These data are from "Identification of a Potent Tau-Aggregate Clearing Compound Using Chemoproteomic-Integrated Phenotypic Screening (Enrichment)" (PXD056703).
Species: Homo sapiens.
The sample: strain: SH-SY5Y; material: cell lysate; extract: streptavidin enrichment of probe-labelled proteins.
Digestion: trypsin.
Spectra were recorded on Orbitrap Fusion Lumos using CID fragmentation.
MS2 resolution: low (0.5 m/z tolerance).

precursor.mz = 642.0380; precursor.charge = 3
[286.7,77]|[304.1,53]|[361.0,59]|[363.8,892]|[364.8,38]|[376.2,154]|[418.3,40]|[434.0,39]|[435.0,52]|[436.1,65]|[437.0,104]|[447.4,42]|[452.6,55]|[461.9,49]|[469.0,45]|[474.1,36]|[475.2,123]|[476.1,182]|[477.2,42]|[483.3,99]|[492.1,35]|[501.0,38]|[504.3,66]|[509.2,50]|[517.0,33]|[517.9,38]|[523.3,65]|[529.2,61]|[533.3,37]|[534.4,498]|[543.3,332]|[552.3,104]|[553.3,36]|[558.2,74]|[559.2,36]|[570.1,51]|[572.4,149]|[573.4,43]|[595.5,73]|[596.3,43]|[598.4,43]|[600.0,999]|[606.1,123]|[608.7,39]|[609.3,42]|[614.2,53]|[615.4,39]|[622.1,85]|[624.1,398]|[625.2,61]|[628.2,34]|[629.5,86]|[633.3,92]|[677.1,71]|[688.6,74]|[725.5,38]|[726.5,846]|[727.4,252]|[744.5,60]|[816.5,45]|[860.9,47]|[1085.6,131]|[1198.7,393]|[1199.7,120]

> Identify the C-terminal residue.
Lysine [K].

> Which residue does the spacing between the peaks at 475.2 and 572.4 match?
A difference of 97.2 is observed; it matches proline (P), residue mass 97.1.

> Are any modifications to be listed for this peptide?
Yes (a TMT 6/10/11-plex tag on the N-terminus and a TMT 6/10/11-plex tag on K13).

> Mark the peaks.
376.2  y1
475.2  y2
572.4  y3
629.5  y4
726.5  y5
363.8  y5^2
492.1  b2
461.9  b6^2
1085.6  b7
543.3  b7^2
1198.7  b8
600.0  b8^2
677.1  b10^2
725.5  b11^2
534.4  b7-H2O^2
573.4  y3 isotope
727.4  y5 isotope
1199.7  b8 isotope

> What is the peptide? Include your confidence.
(tmt)-FDFPVSYLPGPVK(tmt) (near certain)

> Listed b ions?
b2, b6, b7, b8, b10 and b11.

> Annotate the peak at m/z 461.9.
m/z 461.9 is due to b6^2, that is, the first 6 residues (FDFPVS), charge 2+.

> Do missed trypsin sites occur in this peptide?
Zero.